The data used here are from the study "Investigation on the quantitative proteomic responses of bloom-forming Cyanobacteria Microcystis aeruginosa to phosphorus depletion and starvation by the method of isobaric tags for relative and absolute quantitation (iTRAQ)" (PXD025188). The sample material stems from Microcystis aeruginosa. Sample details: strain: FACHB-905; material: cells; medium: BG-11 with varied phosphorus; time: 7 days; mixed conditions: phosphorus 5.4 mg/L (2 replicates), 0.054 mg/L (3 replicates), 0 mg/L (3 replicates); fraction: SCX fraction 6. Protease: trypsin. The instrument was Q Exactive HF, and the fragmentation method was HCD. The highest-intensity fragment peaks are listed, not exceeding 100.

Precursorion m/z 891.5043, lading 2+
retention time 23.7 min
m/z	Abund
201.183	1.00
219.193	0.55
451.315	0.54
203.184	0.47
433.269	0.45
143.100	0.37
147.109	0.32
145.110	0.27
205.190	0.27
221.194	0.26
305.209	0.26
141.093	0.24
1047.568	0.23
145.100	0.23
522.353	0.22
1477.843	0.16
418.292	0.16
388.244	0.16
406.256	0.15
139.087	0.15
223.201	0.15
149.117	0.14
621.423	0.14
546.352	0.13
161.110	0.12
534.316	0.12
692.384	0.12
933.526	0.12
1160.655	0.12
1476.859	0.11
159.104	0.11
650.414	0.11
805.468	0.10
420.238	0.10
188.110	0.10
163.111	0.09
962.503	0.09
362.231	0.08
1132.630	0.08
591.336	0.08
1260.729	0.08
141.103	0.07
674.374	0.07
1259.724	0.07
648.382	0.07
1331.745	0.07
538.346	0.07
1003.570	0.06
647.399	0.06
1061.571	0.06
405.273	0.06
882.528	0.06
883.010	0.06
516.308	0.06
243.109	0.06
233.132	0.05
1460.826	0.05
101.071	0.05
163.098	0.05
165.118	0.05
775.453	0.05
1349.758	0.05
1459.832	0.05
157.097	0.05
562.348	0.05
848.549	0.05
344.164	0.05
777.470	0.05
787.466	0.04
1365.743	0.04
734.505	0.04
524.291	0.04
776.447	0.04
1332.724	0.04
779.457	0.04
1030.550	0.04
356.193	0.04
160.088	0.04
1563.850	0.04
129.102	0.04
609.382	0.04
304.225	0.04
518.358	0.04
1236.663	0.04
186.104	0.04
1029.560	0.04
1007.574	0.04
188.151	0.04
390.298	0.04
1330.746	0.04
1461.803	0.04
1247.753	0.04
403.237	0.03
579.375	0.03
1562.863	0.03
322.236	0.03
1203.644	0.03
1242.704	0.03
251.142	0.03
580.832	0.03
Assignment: [+304.2054]-QLTQDLEAQK[+304.2054] (90%)
Chemical formula: C63[13C]14H132N20[15N]2O25
Error: -11.4 ppm
Intensity explained: 20%
Bond coverage: 8 of 9
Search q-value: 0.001
Taxon: Microcystis aeruginosa
Measured neutral mass: 1780.994 Da
Order taken from the database: D5-L6
What each peak is:
101.07,imm(Q)
305.21,intact tag
405.27,a1
433.27,b1
451.32,y1
518.36,a2
546.35,b2
562.35,y2-NH3
579.38,y2
647.40,b3
650.41,y3
775.45,b4
779.46,y4
883.01,prec-NH3²⁺
1003.57,b6
1007.57,y6
1132.63,b7
1203.64,b8
1236.66,y8
1331.75,y9-H2O
1332.72,y9-NH3
1349.76,y9